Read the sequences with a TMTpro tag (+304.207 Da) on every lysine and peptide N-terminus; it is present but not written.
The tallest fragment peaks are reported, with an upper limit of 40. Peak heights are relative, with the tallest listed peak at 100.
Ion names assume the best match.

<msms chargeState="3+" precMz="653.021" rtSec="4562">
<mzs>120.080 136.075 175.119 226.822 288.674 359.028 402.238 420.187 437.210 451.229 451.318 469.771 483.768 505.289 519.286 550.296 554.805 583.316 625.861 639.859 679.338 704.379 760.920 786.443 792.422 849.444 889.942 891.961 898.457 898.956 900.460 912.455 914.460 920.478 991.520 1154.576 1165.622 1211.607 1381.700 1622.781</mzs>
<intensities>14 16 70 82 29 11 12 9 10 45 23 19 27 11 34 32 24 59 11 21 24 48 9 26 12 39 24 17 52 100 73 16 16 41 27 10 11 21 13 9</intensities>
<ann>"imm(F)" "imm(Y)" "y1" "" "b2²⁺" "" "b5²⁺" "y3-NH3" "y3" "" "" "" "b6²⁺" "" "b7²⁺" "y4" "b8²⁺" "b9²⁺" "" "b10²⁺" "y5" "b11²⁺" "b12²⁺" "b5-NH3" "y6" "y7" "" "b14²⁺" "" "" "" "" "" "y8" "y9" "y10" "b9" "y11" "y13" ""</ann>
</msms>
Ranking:
- RDVAGYAAGLELFDR [99%]
Mods: only the fixed ones; Formula: C81[13C]7H138N22[15N]2O26; Intensity explained: 57%; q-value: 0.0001; Order taken from the database: R1-D2, V3-A4, F13-D14

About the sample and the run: Digestion: trypsin. Instrument of acquisition: Orbitrap Fusion Lumos.